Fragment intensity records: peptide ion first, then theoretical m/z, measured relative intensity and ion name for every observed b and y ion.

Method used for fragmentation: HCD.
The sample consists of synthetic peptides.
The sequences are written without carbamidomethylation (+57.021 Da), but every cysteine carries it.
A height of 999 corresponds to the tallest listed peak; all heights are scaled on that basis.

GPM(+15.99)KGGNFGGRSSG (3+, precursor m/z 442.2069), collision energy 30
155.081;40 "b2"
163.071;10 "y2"
260.627;30 "y6++"
302.117;20 "b3"
329.652;20 "b7++"
334.162;100 "y7++"
391.183;20 "y8++"
403.187;10 "b8++"
406.204;20 "y4"
430.212;20 "b4"
463.226;240 "y5"
487.233;20 "b5"
512.252;60 "y11++"
520.247;999 "y6"
544.255;80 "b6"
585.770;110 "y12++"
634.296;10 "y13++"
658.298;90 "b7"
667.316;200 "y7"
895.402;50 "y10"

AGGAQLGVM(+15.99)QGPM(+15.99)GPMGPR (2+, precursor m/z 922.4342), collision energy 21
257.124;170 "b4"
272.172;230 "y2"
329.193;430 "y3"
385.183;190 "b5"
498.267;719 "b6"
555.289;130 "b7"
557.286;170 "y5"
614.308;410 "y6"
654.357;539 "b8"
730.346;350 "y14++"
794.376;450 "y15++"
801.392;280 "b9"
829.894;140 "y16++"
858.396;799 "y8"
886.916;110 "y18++"
915.418;869 "y9"
929.451;470 "b10"
986.472;290 "b11"
1043.476;370 "y10"
1190.511;909 "y11"
1287.582;90 "b14"
1289.580;190 "y12"
1346.601;999 "y13"
1459.685;400 "y14"
1515.675;220 "b16"

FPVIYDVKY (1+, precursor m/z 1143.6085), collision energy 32
245.128;539 "b2"
310.176;320 "y2"
344.197;999 "b3"
409.245;170 "y3"
457.281;629 "b4"
524.271;140 "y4"
620.344;180 "b5"
687.335;370 "y5"
735.371;979 "b6"
800.419;150 "y6"
834.440;270 "b7"
962.535;130 "b8"
996.540;80 "y8"

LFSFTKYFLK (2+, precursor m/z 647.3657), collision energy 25
147.113;230 "y1"
260.197;110 "y2"
261.160;490 "b2"
348.192;150 "b3"
407.265;60 "y3"
473.773;50 "y7++"
495.260;10 "b4"
517.289;849 "y8++"
570.329;120 "y4"
590.824;689 "y9++"
596.308;30 "b5"
698.424;100 "y5"
724.403;30 "b6"
799.471;240 "y6"
887.466;110 "b7"
946.540;220 "y7"
1033.572;999 "y8"
1147.619;160 "b9"
1180.640;70 "y9"

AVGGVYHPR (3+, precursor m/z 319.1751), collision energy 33
171.113;80 "b2"
175.119;450 "y1"
205.119;150 "y3++"
272.172;999 "y2"
286.651;110 "y4++"
336.185;20 "y5++"
364.696;30 "y6++"
393.206;30 "y7++"
409.231;480 "y3"
572.294;759 "y4"
671.362;80 "y5"
728.384;50 "y6"
785.405;100 "y7"

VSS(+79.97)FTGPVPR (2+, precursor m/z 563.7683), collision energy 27
175.119;90 "y1"
187.108;310 "b2"
272.172;729 "y2"
313.685;30 "y6++"
354.106;90 "b3"
371.240;20 "y3"
468.293;460 "y4"
525.314;999 "y5"
602.222;40 "b5"
626.362;859 "y6"
773.430;250 "y7"
940.429;300 "y8"
952.418;30 "b9"
1027.461;180 "y9"

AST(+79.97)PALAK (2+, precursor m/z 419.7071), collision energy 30
147.113;160 "y1"
159.076;120 "b2"
218.150;110 "y2"
250.166;310 "y5++"
331.234;150 "y3"
340.090;40 "b3"
384.189;50 "y7++"
402.271;140 "y4"
437.143;10 "b4"
499.324;999 "y5"
508.180;20 "b5"
680.338;30 "y6"
767.370;60 "y7"

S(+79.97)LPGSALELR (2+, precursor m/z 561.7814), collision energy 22
281.090;30 "b2"
288.203;20 "y2"
378.142;10 "b3"
417.246;10 "y3"
421.740;999 "y8++"
530.330;20 "y4"
601.367;30 "y5"
688.399;20 "y6"
745.420;40 "y7"
842.473;180 "y8"